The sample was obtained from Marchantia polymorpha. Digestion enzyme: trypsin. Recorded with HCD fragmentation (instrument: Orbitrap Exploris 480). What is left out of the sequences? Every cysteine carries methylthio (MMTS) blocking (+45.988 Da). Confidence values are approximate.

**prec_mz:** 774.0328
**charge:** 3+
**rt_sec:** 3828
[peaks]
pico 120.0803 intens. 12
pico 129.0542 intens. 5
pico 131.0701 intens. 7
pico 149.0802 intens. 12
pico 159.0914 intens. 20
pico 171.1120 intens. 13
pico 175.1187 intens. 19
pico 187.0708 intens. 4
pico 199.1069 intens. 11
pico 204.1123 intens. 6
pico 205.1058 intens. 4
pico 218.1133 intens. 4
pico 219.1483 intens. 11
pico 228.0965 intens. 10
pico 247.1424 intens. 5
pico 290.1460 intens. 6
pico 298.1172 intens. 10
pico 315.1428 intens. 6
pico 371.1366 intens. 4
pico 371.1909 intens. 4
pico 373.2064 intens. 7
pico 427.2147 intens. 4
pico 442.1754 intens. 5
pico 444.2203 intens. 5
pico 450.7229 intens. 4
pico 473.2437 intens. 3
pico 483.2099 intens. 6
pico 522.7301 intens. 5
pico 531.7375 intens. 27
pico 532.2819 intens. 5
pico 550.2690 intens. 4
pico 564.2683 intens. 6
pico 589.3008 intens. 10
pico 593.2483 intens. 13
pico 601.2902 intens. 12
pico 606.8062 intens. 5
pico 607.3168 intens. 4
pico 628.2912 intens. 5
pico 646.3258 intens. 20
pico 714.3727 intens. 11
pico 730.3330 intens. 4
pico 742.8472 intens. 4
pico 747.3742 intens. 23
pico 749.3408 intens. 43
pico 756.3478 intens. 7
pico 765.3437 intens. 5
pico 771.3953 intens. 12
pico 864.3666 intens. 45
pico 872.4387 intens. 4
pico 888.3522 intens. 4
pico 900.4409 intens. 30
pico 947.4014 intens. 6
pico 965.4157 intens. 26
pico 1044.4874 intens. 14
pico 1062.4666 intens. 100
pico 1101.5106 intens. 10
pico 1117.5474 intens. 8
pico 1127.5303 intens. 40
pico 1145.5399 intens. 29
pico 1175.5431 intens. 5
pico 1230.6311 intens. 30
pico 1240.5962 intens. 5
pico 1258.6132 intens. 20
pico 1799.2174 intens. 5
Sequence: LRTDDLGESGTIPTN(+0.98)GVSSEDR
Match confidence: secure
Runners-up: none close
PTMs: deamidation on N15
Calculated monoisotopic mass: 2319.0826 Da
Mass error: -2.6 ppm
Protein's organism: Marchantia polymorpha
Order not shown by the fragments: L1-D5, S9-G10, G16-V17, S18-E20
Ion assignments: 171.11 is int(LG), 175.12 is y1, 187.07 is int(GE), 199.11 is int(PT), 290.15 is y2, 427.21 is int(IPTN(+0.98)), 450.72 is b8++, 483.21 is y9++, 522.73 is y10-H2O++, 531.74 is y10++, 564.27 is b11-H2O++, 593.25 is y5, 601.29 is b5, 714.37 is b6, 749.34 is y7, 771.40 is b7, 864.37 is y8, 872.44 is a8, 900.44 is b8, 947.40 is y9-H2O, 965.42 is y9, 1044.49 is b10, 1062.47 is y10, 1117.55 is a11, 1127.53 is b11-H2O, 1145.54 is b11, 1175.54 is y11, 1230.63 is a12, 1240.60 is b12-H2O, 1258.61 is b12